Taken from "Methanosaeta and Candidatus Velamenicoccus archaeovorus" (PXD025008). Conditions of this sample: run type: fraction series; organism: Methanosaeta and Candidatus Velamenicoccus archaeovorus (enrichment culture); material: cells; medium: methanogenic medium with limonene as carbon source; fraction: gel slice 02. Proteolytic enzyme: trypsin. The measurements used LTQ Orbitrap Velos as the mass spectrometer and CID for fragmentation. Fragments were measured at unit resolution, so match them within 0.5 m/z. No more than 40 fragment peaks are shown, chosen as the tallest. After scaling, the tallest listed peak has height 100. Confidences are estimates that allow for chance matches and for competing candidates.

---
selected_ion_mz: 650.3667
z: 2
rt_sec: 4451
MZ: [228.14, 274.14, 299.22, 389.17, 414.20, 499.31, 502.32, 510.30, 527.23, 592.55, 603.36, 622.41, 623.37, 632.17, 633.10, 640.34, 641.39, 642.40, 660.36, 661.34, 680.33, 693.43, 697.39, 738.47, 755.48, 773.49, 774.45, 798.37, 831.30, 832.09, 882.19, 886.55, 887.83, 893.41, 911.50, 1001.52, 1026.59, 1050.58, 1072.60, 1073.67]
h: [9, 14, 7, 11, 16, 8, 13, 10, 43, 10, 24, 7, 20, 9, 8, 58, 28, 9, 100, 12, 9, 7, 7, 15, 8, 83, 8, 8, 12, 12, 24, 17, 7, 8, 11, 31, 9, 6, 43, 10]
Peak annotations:
274.14	y2
389.17	y3
502.32	y4
603.36	y5
660.36	y6
773.49	y7
886.55	y8
1001.52	y9
1072.60	y10
228.14	b2
299.22	b3
414.20	b4
527.23	b5
640.34	b6
697.39	b7
798.37	b8
911.50	b9
1026.59	b10
755.48	y7-H2O
510.30	b5-NH3
622.41	b6-H2O
623.37	b6-NH3
680.33	b7-NH3
893.41	b9-H2O
499.31	a5
661.34	y6 iso1
774.45	y7 iso1
1073.67	y10 iso1
Leading candidate: NLADIIGTLDVR (prob. 99%)
Formula: C56H98N16O19; Precursor mass error: -0.4 ppm; Intensity explained: 80%; Bonds covered: 9 of 11; Residues the ladder does not order: N1-L2, V11-R12